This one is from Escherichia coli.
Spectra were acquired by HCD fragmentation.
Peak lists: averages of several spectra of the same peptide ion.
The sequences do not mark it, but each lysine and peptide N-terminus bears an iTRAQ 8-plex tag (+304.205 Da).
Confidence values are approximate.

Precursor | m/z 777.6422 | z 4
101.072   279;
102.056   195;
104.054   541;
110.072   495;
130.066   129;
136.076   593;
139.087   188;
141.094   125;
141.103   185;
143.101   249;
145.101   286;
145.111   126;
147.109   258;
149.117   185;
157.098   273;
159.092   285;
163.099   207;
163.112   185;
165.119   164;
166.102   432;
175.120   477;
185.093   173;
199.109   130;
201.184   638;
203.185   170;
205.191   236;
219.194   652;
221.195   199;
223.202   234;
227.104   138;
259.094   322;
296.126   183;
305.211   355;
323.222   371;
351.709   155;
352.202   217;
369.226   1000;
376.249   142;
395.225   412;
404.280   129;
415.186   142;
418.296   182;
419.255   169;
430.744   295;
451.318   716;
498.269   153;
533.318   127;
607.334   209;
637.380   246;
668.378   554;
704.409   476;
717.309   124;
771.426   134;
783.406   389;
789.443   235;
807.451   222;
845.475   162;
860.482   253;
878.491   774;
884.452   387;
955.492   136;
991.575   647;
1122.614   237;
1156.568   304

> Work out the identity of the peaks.
  175.120 y1+ +R
  369.226 y3+ +PP
  498.269 y4+ +E
  668.378 y6+ +GI
  783.406 y7+ +N[+0.9840]
  884.452 y8+ +T
  955.492 y9+ +A
  1156.568 y11+ +SN
  419.255 b1+ +N
  607.334 b3+ +ST
  807.451 b5+ +LS
  878.491 b6+ +A
  991.575 b7+ +L
  1122.614 b8+ +M
  352.202 y3-NH3+
  789.443 b5-H2O+
  860.482 b6-H2O+
  415.186 internal PSET
  101.072 imm(Q)
  102.056 imm(E)
  104.054 imm(M)
  305.211 cleaved tag

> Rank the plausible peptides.
NSTLSALMPSETSSQISNATN[+0.9840]GIEPPR, confident

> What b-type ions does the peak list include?
b1, b3, b5, b6, b7 and b8.